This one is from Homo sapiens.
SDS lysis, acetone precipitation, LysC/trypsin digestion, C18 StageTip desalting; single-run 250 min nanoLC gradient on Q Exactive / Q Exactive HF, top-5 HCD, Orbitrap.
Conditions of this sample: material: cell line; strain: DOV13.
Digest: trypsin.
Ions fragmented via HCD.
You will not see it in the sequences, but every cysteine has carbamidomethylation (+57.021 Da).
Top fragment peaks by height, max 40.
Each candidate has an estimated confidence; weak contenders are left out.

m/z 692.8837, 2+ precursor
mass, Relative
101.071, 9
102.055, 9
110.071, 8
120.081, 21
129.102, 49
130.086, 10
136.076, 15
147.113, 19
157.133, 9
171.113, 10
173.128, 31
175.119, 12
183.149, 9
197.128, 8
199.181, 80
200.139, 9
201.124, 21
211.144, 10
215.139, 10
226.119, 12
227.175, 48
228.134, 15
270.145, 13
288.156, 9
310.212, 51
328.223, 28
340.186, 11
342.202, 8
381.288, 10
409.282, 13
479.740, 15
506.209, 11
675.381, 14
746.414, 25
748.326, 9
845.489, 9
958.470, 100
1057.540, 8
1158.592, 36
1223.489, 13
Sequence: LITVPLEIDEDK
Posterior probability: 99%
Could also be: n/a
Mods: none | Elemental formula: C62H105N13O22 | Precursor mass error: +2.3 ppm | Protein: Intraflagellar transport protein 88 homolog (IFT88, Q13099) | Taxon: Homo sapiens
Peak labels: {"immonium E": 102.06, "y1-H2O": 129.10, "y1-NH3": 130.09, "y1": 147.11, "internal-TV-CO": 173.13, "internal-PL-CO": 183.15, "internal-VP": 197.13, "a2": 199.18, "internal-TV": 201.12, "internal-PL": 211.14, "internal-IT": 215.14, "b2": 227.18, "b3-H2O": 310.21, "b3": 328.22, "internal-PLE": 340.19, "b4-H2O": 409.28, "y8++": 479.74, "y4": 506.21, "y8": 958.47, "y9": 1057.54, "y10": 1158.59}